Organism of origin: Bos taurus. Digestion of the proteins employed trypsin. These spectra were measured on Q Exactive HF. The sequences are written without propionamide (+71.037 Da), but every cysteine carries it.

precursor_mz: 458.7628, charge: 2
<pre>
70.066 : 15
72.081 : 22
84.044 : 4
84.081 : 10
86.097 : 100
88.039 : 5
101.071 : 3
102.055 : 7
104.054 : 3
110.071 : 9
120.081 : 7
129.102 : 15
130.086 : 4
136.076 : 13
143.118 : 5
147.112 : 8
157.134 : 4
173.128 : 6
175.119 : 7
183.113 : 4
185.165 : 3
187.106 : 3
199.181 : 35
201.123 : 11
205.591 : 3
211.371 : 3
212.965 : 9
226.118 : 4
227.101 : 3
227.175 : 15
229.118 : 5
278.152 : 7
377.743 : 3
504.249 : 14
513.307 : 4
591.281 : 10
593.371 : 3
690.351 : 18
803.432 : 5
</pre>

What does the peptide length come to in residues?
Number of residues: 8.

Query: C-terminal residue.
That is lysine (K).

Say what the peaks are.
y1 147.112; y2 278.152; y4 504.249; y5 591.281; y6 690.351; y7 803.432; b2 227.175; y1-H2O 129.102; y1-NH3 130.086; a2 199.181; VS internal 187.106; PE internal 227.101; P immonium 70.066; V immonium 72.081; E-H2O immonium 84.044; K-NH3 immonium 84.081; L/I immonium 86.097; E immonium 102.055; M immonium 104.054

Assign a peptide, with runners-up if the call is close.
- ILVSPEMK	confident

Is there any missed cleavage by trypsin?
Zero.

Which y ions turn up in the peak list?
y1, y2, y4, y5, y6 and y7.

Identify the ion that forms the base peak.
What appears at m/z 86.097 is L/I immonium, namely the immonium ion of leucine or isoleucine.

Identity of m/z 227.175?
The ion b2 accounts for m/z 227.175: the first 2 residues (IL), charge 1+.